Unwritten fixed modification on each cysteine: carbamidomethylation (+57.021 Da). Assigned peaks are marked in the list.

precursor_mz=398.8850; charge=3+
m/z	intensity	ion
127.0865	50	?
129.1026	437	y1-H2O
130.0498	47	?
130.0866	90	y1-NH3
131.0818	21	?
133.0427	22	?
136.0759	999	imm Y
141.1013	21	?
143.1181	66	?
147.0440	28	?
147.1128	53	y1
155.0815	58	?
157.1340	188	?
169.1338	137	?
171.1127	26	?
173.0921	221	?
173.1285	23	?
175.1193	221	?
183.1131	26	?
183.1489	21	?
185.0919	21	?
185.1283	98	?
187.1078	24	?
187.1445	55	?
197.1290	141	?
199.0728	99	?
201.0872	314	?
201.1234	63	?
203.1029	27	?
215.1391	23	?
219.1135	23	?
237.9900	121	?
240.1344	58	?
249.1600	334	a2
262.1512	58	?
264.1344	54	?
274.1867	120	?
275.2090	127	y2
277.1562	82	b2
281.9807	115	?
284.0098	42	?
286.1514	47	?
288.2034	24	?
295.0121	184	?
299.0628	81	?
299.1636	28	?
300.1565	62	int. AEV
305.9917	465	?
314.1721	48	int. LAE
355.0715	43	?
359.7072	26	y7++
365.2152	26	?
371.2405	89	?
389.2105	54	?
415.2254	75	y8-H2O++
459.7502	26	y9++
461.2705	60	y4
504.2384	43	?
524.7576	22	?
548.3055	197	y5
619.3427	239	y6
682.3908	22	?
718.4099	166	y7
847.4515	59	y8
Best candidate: YLAEVASGEKK
Conf.: firm, 99%
Modified residues: none
Share of listed intensity explained: 45%
Backbone bonds with an ion: 8 of 10
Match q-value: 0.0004
Organism: Homo sapiens

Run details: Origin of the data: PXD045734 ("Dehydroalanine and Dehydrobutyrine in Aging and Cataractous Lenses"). The sample comes from Homo sapiens. Sample details: material: lens fiber cells; extract: urea-insoluble fraction; lens region: cortex. Digestion enzyme: trypsin. Peptides were fragmented with HCD and the spectra were recorded on Q Exactive.